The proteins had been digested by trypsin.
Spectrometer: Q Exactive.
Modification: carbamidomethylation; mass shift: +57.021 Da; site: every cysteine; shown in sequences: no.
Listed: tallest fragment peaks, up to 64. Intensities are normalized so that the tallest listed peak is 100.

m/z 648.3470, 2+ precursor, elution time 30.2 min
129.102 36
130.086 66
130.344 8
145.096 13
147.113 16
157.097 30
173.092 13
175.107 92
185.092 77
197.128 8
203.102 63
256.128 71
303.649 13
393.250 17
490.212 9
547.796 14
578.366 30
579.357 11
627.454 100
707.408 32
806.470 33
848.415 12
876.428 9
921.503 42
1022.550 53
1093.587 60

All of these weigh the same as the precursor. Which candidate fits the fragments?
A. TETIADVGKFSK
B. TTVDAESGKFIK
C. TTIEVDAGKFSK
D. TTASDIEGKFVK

Best fit: D
Matching the b and y ions to the spectrum gives 1 for A, 3 for B, 3 for C and 7 for D.

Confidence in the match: confident, 99%
Peak labels: 147.11 y1 | 393.25 y3 | 578.37 y5 | 707.41 y6 | 1022.55 y9 | 1093.59 y10 | 203.10 b2 | 129.10 y1-H2O | 130.09 y1-NH3 | 185.09 b2-H2O | 256.13 b3-H2O | 175.11 a2 | 145.10 int(TA-CO) | 173.09 int(TA)